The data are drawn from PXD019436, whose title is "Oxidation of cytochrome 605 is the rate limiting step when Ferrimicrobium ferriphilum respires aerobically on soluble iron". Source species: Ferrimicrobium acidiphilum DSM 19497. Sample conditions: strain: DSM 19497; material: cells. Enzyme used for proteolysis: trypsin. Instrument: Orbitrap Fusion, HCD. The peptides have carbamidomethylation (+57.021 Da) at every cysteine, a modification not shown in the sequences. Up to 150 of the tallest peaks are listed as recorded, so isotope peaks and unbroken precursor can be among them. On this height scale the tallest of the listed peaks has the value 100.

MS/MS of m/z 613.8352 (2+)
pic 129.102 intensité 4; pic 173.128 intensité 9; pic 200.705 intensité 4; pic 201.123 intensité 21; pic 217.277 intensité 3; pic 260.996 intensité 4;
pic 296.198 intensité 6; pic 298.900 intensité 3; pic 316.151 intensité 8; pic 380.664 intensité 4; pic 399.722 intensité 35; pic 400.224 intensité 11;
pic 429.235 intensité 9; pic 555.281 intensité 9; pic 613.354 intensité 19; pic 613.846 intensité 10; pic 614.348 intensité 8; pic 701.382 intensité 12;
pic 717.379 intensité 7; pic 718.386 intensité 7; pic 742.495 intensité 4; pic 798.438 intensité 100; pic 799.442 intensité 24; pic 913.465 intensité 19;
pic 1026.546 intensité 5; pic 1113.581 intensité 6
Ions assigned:
  701.382 y7
  798.438 y8
  399.722 y8^2
  913.465 y9
  1026.546 y10
  1113.581 y11
  201.123 b2
  429.235 b4
  129.102 y1-H2O
  296.198 b3-H2O
  173.128 a2
  316.151 int(SLD)
  555.281 int(PPSTTA)
  400.224 y8^2 isotope
  799.442 y8 isotope
Assignment: LSLDPPSTTAPK
ID confidence: 0.90
Precursor error: +0.3 ppm
Intensity explained: 79%
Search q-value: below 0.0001
Protein match: Cna protein B-type domain protein (FEAC_27470, A0A0D8FTC9)
Residues: 110-121
Taxon: Ferrimicrobium acidiphilum
Order not shown by the fragments: P6-K12